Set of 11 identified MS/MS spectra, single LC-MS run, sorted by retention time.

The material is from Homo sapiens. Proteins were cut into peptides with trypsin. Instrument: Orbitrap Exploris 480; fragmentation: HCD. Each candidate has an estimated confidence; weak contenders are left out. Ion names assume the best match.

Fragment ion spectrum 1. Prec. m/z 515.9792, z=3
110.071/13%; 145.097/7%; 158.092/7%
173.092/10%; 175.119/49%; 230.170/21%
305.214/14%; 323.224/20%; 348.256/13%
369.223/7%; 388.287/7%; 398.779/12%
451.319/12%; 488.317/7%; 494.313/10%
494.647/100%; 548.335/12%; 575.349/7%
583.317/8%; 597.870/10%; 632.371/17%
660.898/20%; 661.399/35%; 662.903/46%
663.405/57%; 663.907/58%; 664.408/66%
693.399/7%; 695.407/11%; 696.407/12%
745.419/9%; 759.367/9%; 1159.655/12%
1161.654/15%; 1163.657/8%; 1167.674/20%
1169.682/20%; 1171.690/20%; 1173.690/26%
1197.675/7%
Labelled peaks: 175.119 [y1 +R]; 488.317 [y4 +TVI]; 575.349 [y5 +S]; 1159.655 [b5]; 158.092 [y1-NH3]; 745.419 [y7-CH4SO]; 494.647 [parent-CH4SO^3]; 305.214 [intact tag]
Possible identities:
* (tmtpro)-K(tmtpro)SM(ox)STVIR	fairly high
Formula: C54[13C]14H122N14[15N]4O19S; Calculated mass: 1544.9205 Da

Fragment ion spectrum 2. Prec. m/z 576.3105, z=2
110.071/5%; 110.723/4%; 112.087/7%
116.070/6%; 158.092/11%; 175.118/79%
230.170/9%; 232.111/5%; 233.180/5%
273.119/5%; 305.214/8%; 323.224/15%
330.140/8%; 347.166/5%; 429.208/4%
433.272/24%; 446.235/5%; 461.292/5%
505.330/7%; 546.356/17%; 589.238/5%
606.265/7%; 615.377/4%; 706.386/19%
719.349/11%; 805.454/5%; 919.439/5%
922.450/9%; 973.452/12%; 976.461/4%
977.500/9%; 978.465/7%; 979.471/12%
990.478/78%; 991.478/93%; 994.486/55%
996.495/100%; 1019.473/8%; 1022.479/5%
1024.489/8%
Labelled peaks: 175.118 [y1 +R]; 347.166 [y3 +GD]; 446.235 [y4 +V]; 606.265 [y5 +C(cam)]; 719.349 [y6 +I]; 433.272 [b1 +(tmtpro)-Q]; 546.356 [b2 +I]; 706.386 [b3 +C(cam)]; 805.454 [b4 +V]; 977.500 [b6 +GD]; 158.092 [y1-NH3]; 273.119 [y2-NH3]; 330.140 [y3-NH3]; 429.208 [y4-NH3]; 589.238 [y5-NH3]; 112.087 [imm. R-NH3]; 305.214 [intact tag]
Possible identities:
* (tmtpro)-QIC(cam)VGDR	high
Formula: C41[13C]7H83N13[15N]2O15S; Calculated mass: 1150.6089 Da

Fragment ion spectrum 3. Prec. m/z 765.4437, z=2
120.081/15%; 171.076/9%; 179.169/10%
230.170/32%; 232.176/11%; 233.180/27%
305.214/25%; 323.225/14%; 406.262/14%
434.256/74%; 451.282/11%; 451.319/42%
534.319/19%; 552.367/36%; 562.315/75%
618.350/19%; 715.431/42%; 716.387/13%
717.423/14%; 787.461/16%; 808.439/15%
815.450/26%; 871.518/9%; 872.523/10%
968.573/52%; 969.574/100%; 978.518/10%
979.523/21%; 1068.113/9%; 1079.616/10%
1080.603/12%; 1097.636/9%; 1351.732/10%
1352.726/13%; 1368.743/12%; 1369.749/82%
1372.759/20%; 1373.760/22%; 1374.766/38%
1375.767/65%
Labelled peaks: 451.319 [y1 +K(tmtpro)]; 552.367 [y2 +T]; 715.431 [y3 +Y]; 871.518 [y5 +GV]; 968.573 [y6 +P]; 434.256 [b1 +(tmtpro)-E]; 562.315 [b2 +Q]; 716.387 [b4 +PG]; 815.450 [b5 +V]; 978.518 [b6 +Y]; 406.262 [a1]; 534.319 [a2]; 787.461 [a5]; 305.214 [intact tag]
Possible identities:
* (tmtpro)-EQPGVYTK(tmtpro)	high
Formula: C57[13C]14H114N12[15N]4O20; Calculated mass: 1528.8746 Da

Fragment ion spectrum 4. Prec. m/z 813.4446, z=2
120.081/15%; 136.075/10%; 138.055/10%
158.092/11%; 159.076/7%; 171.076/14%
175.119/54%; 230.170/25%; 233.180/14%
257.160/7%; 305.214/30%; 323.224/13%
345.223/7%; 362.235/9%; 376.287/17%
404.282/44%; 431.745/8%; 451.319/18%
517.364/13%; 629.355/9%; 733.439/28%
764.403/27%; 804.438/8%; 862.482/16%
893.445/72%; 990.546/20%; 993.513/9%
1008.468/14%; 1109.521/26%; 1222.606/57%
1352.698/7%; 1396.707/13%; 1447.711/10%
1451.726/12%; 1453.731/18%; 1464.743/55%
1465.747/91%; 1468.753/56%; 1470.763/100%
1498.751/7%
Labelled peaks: 175.119 [y1 +R]; 345.223 [y3 +AV]; 764.403 [y6 +QYQ]; 893.445 [y7 +E]; 1008.468 [y8 +D]; 1109.521 [y9 +T]; 1222.606 [y10 +L]; 404.282 [b1 +(tmtpro)-V]; 517.364 [b2 +L]; 733.439 [b4 +TD]; 862.482 [b5 +E]; 990.546 [b6 +Q]; 1352.698 [b9 +YQA]; 158.092 [y1-NH3]; 257.160 [y2-NH3]; 376.287 [a1]; 804.438 [parent-H2O^2]; 136.075 [imm. Y]; 305.214 [intact tag]
Possible identities:
* (tmtpro)-VLTDEQYQAVR	high
Formula: C65[13C]7H117N17[15N]2O23; Calculated mass: 1624.8745 Da

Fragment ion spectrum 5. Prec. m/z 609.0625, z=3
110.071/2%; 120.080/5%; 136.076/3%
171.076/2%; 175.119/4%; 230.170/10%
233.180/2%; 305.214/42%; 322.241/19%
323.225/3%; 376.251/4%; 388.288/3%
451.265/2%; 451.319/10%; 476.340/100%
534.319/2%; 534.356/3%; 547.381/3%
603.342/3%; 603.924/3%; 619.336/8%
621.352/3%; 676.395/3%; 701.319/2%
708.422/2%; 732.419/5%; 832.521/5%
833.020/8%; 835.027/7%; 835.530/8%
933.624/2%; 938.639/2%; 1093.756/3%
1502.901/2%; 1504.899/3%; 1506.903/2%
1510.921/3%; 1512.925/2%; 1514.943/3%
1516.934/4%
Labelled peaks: 451.319 [y1 +K(tmtpro)]; 1093.756 [y4 +PLK(tmtpro)]; 547.381 [y4^2]; 603.924 [y5^2 +L]; 376.251 [b1 +(tmtpro)-A]; 619.336 [b3 +QD]; 732.419 [b4 +L]; 305.214 [intact tag]
Possible identities:
* (tmtpro)-AQDLPLK(tmtpro)K(tmtpro)	fairly high
Formula: C65[13C]21H148N14[15N]6O21; Calculated mass: 1824.1655 Da

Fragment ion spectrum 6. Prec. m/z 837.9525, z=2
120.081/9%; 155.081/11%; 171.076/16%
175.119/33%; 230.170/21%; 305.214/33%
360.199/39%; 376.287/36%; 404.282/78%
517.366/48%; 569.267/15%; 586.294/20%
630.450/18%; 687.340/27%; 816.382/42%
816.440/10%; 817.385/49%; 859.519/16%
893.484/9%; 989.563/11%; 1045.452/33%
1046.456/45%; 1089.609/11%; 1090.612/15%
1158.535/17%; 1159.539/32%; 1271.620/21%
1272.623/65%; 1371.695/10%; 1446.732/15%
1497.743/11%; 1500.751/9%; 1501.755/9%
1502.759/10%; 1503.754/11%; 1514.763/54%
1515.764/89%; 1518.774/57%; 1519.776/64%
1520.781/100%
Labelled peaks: 175.119 [y1 +R]; 360.199 [y3 +GQ]; 586.294 [y5 +PE]; 687.340 [y6 +T]; 816.382 [y7 +E]; 1045.452 [y10 +GGD]; 1158.535 [y11 +I]; 1271.620 [y12 +L]; 404.282 [b1 +(tmtpro)-V]; 517.366 [b2 +L]; 630.450 [b3 +I]; 859.519 [b6 +GGD]; 1089.609 [b8 +ET]; 569.267 [y5-NH3]; 376.287 [a1]; 305.214 [intact tag]
Possible identities:
* (tmtpro)-VLIGGDETPEGQR	high
Formula: C65[13C]7H120N18[15N]2O25; Calculated mass: 1673.8909 Da

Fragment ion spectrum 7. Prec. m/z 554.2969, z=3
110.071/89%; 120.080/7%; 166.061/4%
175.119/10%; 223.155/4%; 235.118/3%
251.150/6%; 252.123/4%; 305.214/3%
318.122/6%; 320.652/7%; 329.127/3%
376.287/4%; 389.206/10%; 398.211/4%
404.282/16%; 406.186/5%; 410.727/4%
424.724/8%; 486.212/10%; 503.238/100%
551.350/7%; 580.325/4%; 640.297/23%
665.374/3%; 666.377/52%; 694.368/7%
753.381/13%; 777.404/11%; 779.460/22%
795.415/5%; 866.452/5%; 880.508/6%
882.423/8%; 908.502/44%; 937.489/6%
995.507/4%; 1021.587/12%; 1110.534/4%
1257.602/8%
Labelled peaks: 175.119 [y1 +R]; 406.186 [y3 +AC(cam)]; 503.238 [y4 +P]; 252.123 [y4^2]; 640.297 [y5 +H]; 320.652 [y5^2]; 753.381 [y6 +L]; 882.423 [y7 +E]; 995.507 [y8 +L]; 1110.534 [y9 +D]; 1257.602 [y10 +F]; 404.282 [b1 +(tmtpro)-V]; 551.350 [b2 +F]; 666.377 [b3 +D]; 779.460 [b4 +L]; 908.502 [b5 +E]; 1021.587 [b6 +L]; 318.122 [y2-NH3]; 486.212 [y4-NH3]; 376.287 [a1]; 880.508 [a5]; 223.155 [int LH-CO]; 235.118 [int HP]; 251.150 [int LH]; 329.127 [int PAC(cam)]; 110.071 [imm. H]; 120.080 [imm. F]; 305.214 [intact tag]
Possible identities:
* (tmtpro)-VFDLELHPAC(cam)R	high
Formula: C68[13C]7H118N18[15N]2O20S; Calculated mass: 1659.8728 Da

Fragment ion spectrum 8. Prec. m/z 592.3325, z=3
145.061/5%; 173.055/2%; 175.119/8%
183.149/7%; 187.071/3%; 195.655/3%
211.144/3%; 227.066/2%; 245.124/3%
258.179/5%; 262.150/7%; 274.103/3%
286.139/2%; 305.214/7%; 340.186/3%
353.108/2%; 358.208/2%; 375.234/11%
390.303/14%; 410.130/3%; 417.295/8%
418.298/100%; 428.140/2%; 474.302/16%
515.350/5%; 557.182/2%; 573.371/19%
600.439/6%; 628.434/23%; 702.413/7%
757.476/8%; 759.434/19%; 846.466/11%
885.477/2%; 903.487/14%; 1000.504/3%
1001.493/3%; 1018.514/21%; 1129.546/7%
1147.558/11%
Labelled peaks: 175.119 [y1 +R]; 262.150 [y2 +S]; 375.234 [y3 +L]; 474.302 [y4 +V]; 573.371 [y5 +V]; 702.413 [y6 +E]; 759.434 [y7 +G]; 846.466 [y8 +S]; 903.487 [y9 +G]; 1018.514 [y10 +D]; 1147.558 [y11 +E]; 418.298 [b1 +(tmtpro)-I]; 515.350 [b2 +P]; 628.434 [b3 +I]; 757.476 [b4 +E]; 245.124 [y2-NH3]; 358.208 [y3-NH3]; 885.477 [y9-H2O]; 1000.504 [y10-H2O]; 1001.493 [y10-NH3]; 1129.546 [y11-H2O]; 390.303 [a1]; 600.439 [a3]; 145.061 [int GS]; 173.055 [int DG]; 183.149 [int PI-CO]; 187.071 [int GE]; 211.144 [int PI]; 274.103 [int SGE]; 286.139 [int GEV]; 340.186 [int PIE]; 305.214 [intact tag]
Possible identities:
* (tmtpro)-IPIEDGSGEVVLSR	high
Formula: C71[13C]7H132N18[15N]2O26; Calculated mass: 1773.9797 Da

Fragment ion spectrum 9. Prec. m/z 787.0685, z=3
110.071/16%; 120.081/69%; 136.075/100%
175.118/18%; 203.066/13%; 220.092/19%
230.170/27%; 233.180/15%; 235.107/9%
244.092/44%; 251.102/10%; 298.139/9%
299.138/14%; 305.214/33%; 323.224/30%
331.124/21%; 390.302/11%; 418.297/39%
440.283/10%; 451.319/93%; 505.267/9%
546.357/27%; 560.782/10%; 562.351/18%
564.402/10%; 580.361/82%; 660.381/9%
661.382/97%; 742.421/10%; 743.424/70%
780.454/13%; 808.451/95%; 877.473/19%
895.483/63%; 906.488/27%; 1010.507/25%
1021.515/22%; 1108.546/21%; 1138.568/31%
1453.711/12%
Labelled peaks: 451.319 [y1 +K(tmtpro)]; 580.361 [y2 +E]; 743.424 [y3 +Y]; 906.488 [y4 +Y]; 1021.515 [y5 +D]; 1108.546 [y6 +S]; 418.297 [b1 +(tmtpro)-L]; 546.357 [b2 +Q]; 661.382 [b3 +D]; 808.451 [b4 +F]; 895.483 [b5 +S]; 1010.507 [b6 +D]; 1138.568 [b7 +Q]; 1453.711 [b10 +LSD]; 562.351 [y2-H2O]; 877.473 [b5-H2O]; 390.302 [a1]; 780.454 [a4]; 203.066 [int SD]; 235.107 [int FS]; 244.092 [int QD]; 331.124 [int SDQ]; 120.081 [imm. F]; 136.075 [imm. Y]; 305.214 [intact tag]
Possible identities:
* (tmtpro)-LQDFSDQLSDYYEK(tmtpro)	high
Formula: C94[13C]14H161N19[15N]4O35; Calculated mass: 2358.1877 Da

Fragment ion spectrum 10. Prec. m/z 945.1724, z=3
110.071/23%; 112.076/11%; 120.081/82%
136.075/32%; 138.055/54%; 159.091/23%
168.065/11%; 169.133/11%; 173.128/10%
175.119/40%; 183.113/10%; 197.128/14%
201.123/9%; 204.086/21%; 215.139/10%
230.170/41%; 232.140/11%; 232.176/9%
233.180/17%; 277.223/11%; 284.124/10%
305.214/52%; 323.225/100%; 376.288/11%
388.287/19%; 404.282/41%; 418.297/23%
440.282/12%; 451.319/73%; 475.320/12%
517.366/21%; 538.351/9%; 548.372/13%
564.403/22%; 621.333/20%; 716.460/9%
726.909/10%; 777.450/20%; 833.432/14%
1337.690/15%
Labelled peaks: 175.119 [y1 +R]; 232.140 [y2 +G]; 621.333 [y5 +EFL]; 726.909 [y10^2]; 404.282 [b1 +(tmtpro)-V]; 517.366 [b2 +I]; 777.450 [b4 +ME]; 376.288 [a1]; 120.081 [imm. F]; 305.214 [intact tag]
Possible identities:
* (tmtpro)-VIMELFDNDQVGK(tmtpro)DEFLGR	fairly high
Formula: C114[13C]14H203N27[15N]4O38S; Calculated mass: 2832.4977 Da

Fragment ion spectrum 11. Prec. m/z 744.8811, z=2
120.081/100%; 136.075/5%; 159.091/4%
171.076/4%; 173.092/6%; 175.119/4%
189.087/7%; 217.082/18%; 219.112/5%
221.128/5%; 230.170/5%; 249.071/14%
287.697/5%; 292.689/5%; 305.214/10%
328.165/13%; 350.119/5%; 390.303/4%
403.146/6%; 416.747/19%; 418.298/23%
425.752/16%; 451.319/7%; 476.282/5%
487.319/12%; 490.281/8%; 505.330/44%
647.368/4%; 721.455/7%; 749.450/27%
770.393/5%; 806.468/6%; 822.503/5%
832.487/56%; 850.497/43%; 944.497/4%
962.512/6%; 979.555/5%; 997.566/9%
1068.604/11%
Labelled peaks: 249.071 [y2 +DD]; 350.119 [y3 +T]; 418.298 [b1 +(tmtpro)-L]; 505.330 [b2 +S]; 749.450 [b4 +PF]; 850.497 [b5 +T]; 997.566 [b6 +F]; 1068.604 [b7 +A]; 403.146 [y4-H2O]; 487.319 [b2-H2O]; 832.487 [b5-H2O]; 979.555 [b6-H2O]; 390.303 [a1]; 721.455 [a4]; 822.503 [a5]; 173.092 [int AT]; 189.087 [int TD-CO]; 217.082 [int TD]; 219.112 [int FA]; 120.081 [imm. F]; 305.214 [intact tag]
Possible identities:
* (tmtpro)-LSPFTFAATDD	high
Formula: C62[13C]7H102N12[15N]2O22; Calculated mass: 1487.7469 Da